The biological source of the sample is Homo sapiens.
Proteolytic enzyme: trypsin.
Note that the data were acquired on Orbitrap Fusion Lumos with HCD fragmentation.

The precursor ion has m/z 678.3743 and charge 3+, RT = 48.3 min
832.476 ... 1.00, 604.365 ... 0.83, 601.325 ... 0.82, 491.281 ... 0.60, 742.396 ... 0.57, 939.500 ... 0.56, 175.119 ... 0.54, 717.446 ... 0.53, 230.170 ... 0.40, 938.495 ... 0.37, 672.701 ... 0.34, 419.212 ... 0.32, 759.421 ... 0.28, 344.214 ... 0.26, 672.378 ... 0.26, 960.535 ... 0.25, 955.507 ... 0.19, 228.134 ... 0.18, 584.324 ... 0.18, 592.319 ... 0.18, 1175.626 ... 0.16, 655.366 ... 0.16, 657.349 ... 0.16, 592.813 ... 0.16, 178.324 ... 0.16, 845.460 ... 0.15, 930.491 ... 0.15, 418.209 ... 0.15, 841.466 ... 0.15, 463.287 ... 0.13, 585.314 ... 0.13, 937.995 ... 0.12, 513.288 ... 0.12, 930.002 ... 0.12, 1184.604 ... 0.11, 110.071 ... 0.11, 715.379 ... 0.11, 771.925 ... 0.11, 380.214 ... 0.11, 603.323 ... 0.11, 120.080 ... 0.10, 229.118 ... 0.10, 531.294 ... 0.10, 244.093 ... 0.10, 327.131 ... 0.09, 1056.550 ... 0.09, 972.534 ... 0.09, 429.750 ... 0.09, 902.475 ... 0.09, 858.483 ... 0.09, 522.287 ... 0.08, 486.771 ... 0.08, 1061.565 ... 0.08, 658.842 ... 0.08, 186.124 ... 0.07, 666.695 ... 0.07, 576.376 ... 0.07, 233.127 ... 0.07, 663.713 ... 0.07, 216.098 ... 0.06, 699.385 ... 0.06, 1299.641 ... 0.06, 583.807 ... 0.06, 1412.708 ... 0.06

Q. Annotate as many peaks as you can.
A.
- imm. F, 120.080
- y1, 175.119
- int TN, 216.098
- int LD, 229.118
- intact tag, 230.170
- int DQ, 244.093
- b1, 344.214
- y7²⁺, 380.214
- y8²⁺, 429.750
- a2, 463.287
- y9²⁺, 486.771
- b2, 491.281
- y4-NH3, 513.288
- a3, 576.376
- y5-NH3, 584.324
- y11-H2O²⁺, 592.319
- y11-NH3²⁺, 592.813
- y11²⁺, 601.325
- b3, 604.365
- y6-NH3, 655.366
- y12²⁺, 658.842
- precursor-NH3³⁺, 672.701
- y13²⁺, 715.379
- b4, 717.446
- y7-NH3, 742.396
- y7, 759.421
- y14²⁺, 771.925
- b5, 832.476
- y8-NH3, 841.466
- y15²⁺, 845.460
- y8, 858.483
- b15²⁺, 930.002
- y9-NH3, 955.507
- b6, 960.535
- y9, 972.534
- y10-NH3, 1056.550
- b8, 1175.626
- y11-NH3, 1184.604
- y12-NH3, 1299.641
- y13-NH3, 1412.708

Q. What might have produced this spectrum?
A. (tmt)-NFILDQTNVSAAAQRR
Assignment confidence: 99%

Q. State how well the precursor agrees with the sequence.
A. The expected m/z is 678.3745, making the error -0.3 ppm.

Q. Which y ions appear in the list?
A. y1, y7, y8, y9, y11, y12, y13, y14 and y15.

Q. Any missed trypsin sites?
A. Yes; the enzyme missed 1, after R15.

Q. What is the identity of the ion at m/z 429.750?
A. The ion at m/z 429.750 is y8²⁺, corresponding to the last 8 residues (VSAAAQRR), charge 2+.